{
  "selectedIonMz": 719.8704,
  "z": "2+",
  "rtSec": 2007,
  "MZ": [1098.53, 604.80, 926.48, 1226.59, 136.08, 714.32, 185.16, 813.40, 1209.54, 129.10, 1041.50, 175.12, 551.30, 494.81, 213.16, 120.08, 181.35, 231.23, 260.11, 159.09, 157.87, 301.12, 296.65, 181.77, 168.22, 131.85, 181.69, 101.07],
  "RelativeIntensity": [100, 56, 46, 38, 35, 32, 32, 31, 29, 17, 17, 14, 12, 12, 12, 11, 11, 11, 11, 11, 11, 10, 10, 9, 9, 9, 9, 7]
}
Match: VLQGDLVM(+31.99)NVYR - very likely
Modified residues: dioxidation on M8 | Theoretical neutral mass: 1437.7286 Da | Share of listed intensity explained: 77% | Bond coverage: 8 of 11 | From protein: Fatty acid synthase (FASN, P49327) | Position in protein: 1496-1507 | Protein's organism: Homo sapiens
Fragment matches: Imm-Q = 101.07 | Imm-Y = 136.08 | y1 = 175.12 | a2 = 185.16 | b2 = 213.16 | int(QGD) = 301.12 | y4 = 551.30 | y10-H2O++ = 604.80 | y5 = 714.32 | y6 = 813.40 | y7 = 926.48 | y8 = 1041.50 | y9 = 1098.53 | y10-NH3 = 1209.54 | y10 = 1226.59

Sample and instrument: The material is from Homo sapiens. Sample conditions: strain: HEK293T; material: cell lysate immunoprecipitate; genotype: Flag-DCLK1 overexpression; extract: co-immunoprecipitation. Digestion of the proteins employed trypsin. Fragment spectra were generated by HCD and measured on Q Exactive Plus.